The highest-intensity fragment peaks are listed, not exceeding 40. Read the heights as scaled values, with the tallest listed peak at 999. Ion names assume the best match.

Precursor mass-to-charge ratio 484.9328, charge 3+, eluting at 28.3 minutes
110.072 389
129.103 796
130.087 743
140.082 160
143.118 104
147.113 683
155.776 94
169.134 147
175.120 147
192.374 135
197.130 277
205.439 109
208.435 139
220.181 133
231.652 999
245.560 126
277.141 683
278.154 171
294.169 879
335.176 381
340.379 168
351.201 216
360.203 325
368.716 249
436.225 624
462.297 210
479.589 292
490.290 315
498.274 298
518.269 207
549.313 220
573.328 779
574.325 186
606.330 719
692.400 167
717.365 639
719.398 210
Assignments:
| m/z | ion |
|---|---|
| 147.11 | y1+ |
| 278.15 | y2+ |
| 335.18 | y3+ |
| 436.23 | y4+ |
| 549.31 | y5+ |
| 606.33 | y6+ |
| 294.17 | b2+ |
| 490.29 | b4+ |
| 719.40 | b6+ |
| 360.20 | b6++ |
| 129.10 | y1-H2O+ |
| 130.09 | y1-NH3+ |
| 717.37 | y7-NH3+ |
| 277.14 | b2-NH3+ |
| 573.33 | b5-H2O+ |
| 351.20 | b6-H2O++ |
| 462.30 | a4+ |
| 169.13 | internal-PV-CO |
| 197.13 | internal-PV |
| 110.07 | immonium H |
Peptide: HRPVTQQGLTGMK
Reliability: high, 99%
Theoretical neutral mass: 1451.7667 Da
Precursor mass error: +6.8 ppm
Backbone bonds with an ion: 9 of 12
Protein match: Intraflagellar transport protein 74 homolog (IFT74, Q96LB3)
Residues: 69-81

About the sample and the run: Sample organism: Homo sapiens. The method of fragmentation was HCD.